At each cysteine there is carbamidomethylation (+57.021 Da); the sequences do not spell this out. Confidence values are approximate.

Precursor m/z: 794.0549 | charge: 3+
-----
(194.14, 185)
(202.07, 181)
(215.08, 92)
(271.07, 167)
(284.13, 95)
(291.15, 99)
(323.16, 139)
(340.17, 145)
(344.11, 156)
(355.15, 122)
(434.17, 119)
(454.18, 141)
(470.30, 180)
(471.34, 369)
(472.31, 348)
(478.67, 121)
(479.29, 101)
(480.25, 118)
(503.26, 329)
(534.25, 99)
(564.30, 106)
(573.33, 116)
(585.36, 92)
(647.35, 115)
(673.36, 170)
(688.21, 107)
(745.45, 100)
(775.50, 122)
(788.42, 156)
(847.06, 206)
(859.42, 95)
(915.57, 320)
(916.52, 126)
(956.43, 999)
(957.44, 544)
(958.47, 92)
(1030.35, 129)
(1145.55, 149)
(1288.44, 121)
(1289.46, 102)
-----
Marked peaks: y(3) +GQK(+8) 340.17, y(4) +Y 503.26, y(6) +AV 673.36, y(7) +D 788.42, y(8) +A 859.42, y(9) +P 956.43, y(9) 2+ 478.67, y(17) 2+ 847.06, y(18) 2+ +H 915.57, b(2) +NS 202.07, b(6) 688.21, b(7) +G 745.45, b(10) +GLD 1030.35, b(13) +SNG 1288.44, y(3)-NH3 323.16, y(5)-NH3 585.36, b(3)-H2O 271.07, b(4)-H2O 434.17, b(5)-NH3 534.25, y(9) iso1 957.44, b(13) iso1 1289.46
Putative peptide: NSSYVHGGLDSNGK(+8)PADAVYGQK(+8)
Match probability: 0.99
Chemical formula: C89[13C]12H154N26[15N]4O36; Precursor mass error: +0.1 ppm; Share of listed intensity explained: 61%; Bond coverage: 12 of 22; Taxon: Homo sapiens; Order not fixed by the main ion series: N1-S2, S3-V5, G8-D10, S11-G13, A18-V19, G21-K23

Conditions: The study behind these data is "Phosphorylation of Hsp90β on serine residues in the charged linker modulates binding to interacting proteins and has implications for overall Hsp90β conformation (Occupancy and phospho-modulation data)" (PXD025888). This one is from Homo sapiens. These spectra were measured on Orbitrap Fusion. MS2 resolution: low (0.5 m/z tolerance).